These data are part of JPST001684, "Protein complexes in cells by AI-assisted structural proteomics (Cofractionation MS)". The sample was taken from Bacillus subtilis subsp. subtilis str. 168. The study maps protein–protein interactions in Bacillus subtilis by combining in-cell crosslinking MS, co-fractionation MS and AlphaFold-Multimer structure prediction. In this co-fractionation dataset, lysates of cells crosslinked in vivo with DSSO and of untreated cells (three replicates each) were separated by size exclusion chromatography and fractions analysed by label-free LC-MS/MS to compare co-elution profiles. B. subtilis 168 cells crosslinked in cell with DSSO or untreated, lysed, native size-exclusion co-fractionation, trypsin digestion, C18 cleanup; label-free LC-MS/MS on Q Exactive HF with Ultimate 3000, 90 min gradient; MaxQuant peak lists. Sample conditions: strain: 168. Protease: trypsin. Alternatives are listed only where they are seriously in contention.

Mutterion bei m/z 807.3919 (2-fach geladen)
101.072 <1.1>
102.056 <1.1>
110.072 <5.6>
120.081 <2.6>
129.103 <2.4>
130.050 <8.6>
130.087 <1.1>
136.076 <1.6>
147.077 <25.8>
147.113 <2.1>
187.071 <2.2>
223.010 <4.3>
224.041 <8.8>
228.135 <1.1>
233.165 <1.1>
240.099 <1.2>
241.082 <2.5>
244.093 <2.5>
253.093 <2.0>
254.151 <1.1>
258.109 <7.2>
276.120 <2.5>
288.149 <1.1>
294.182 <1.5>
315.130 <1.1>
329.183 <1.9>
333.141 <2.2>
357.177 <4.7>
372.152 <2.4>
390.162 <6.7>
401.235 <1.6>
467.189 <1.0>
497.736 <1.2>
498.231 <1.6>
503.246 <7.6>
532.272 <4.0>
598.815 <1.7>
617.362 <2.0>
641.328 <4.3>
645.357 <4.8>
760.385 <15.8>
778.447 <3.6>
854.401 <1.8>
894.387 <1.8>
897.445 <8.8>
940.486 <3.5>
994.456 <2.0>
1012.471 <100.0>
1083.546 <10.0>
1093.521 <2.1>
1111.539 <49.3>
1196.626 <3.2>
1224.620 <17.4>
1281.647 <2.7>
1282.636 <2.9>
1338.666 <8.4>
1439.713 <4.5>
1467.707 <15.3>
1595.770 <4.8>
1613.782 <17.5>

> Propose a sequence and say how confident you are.
RMLMLDHDVLGGEQ (prob. 99%)

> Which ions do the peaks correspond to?
101.07: immonium Q | 102.06: immonium E | 110.07: immonium H | 130.05: y1-NH3 | 147.08: y1 | 187.07: int(GE) | 228.14: int(LGG) | 244.09: int(GGE) | 253.09: int(DH) | 258.11: y2-H2O | 276.12: y2 | 288.15: b2 | 315.13: y3-H2O | 333.14: y3 | 357.18: int(LGGE) | 372.15: y4-H2O | 390.16: y4 | 401.24: b3 | 467.19: int(DHDV) | 497.74: b8-H2O++ | 498.23: b8-NH3++ | 503.25: y5 | 532.27: b4 | 617.36: a5 | 641.33: b11++ | 645.36: b5 | 760.39: b6 | 854.40: y8 | 897.45: b7 | 994.46: b8-H2O | 1012.47: b8 | 1083.55: a9 | 1093.52: b9-H2O | 1111.54: b9 | 1196.63: a10 | 1224.62: b10 | 1281.65: b11 | 1338.67: b12 | 1439.71: a13 | 1467.71: b13 | 1613.78: p

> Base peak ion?
You are looking at b8 at m/z 1012.471, which corresponds to the first 8 residues (RMLMLDHD), charge 1+.

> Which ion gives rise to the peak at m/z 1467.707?
m/z 1467.707 corresponds to b13, i.e. the first 13 residues (RMLMLDHDVLGGE), charge 1+.